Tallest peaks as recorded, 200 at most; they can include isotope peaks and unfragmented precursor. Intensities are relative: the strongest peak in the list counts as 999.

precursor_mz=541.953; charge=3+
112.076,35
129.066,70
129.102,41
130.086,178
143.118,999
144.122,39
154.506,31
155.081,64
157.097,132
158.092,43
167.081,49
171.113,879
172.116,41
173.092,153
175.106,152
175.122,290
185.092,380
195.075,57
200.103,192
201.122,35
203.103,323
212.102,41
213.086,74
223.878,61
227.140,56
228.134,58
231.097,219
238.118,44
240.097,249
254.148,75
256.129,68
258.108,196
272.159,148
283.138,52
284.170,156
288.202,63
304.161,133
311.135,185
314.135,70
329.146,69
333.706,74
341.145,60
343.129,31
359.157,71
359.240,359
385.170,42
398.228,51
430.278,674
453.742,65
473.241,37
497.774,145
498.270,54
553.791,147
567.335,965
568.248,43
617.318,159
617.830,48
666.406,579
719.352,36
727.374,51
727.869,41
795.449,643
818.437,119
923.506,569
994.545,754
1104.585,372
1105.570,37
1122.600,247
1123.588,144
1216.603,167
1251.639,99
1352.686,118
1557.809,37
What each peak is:
143.118,a2
144.122,a2 isotope
155.081,internal AT-H2O
158.092,y1-NH3
171.113,b2
172.116,b2 isotope
173.092,internal AT
175.106,internal TT-CO
175.122,y1
185.092,internal TT-H2O
200.103,internal QA
203.103,internal TT
213.086,internal TE-H2O
231.097,internal TE
240.097,internal EQ-H2O
254.148,b3-H2O
258.108,internal EQ
272.159,b3
284.170,y5(2+)
288.202,y2
311.135,internal EQA-H2O
329.146,internal EQA
333.706,y6(2+)
341.145,internal TEQ-H2O
359.157,internal TEQ
359.240,y3
398.228,y7(2+)
430.278,y4
453.742,y8-NH3(2+)
497.774,y9(2+)
567.335,y5
617.318,y11-H2O(2+)
666.406,y6
727.374,y13(2+)
727.869,y13(2+) isotope
795.449,y7
923.506,y8
994.545,y9
1104.585,y10-H2O
1105.570,y10-NH3
1122.600,y10
1251.639,y11
1352.686,y12
Candidate peptides:
  VATTEQAQEVHAAIR: 99%
Formula: C68H114N22O24
Calculated monoisotopic mass: 1622.8376 Da

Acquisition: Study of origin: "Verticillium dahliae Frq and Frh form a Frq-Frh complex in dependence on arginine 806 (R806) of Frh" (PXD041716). Source organism: Verticillium dahliae JR2. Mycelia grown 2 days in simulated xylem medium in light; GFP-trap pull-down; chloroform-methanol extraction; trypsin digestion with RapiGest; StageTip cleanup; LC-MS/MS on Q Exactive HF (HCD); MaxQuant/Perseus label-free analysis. Experimental condition: strain: JR2; material: mycelium; medium: simulated xylem medium; time: 2 days; extract: GFP pull-down eluate. Proteins were cut into peptides with trypsin. Source instrument: Q Exactive HF. The software merged each recognised isotope cluster into one peak at charge 1.